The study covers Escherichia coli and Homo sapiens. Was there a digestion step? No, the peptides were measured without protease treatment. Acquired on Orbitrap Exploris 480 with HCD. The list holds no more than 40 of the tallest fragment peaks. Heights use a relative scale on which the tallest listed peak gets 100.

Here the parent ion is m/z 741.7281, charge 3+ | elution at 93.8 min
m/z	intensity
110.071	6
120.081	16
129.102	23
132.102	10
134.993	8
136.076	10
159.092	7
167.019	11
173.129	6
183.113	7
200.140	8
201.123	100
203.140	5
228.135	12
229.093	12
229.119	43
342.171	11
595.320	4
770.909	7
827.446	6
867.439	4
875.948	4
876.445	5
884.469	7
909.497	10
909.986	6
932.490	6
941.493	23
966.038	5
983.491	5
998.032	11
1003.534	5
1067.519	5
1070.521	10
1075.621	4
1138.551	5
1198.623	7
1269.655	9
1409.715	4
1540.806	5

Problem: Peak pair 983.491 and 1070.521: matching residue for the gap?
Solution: gap=87.030; residue=serine (S); residue mass=87.032

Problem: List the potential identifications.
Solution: DLINNLGTIAKSGTKAFM(+15.99)EAL, probability 99%

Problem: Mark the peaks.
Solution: {"132.102": "y1+", "203.140": "y2+", "983.491": "y9+", "1070.521": "y10+", "1198.623": "y11+", "1269.655": "y12+", "1540.806": "y15+", "770.909": "y15++", "827.446": "y16++", "884.469": "y17++", "941.493": "y18++", "998.032": "y19++", "229.119": "b2+", "909.497": "y18-CH4SO++", "932.490": "y18-H2O++", "966.038": "y19-CH4SO++", "201.123": "a2+", "200.140": "int(AK)", "228.135": "int(IN)", "229.093": "int(NN)", "120.081": "imm(F)"}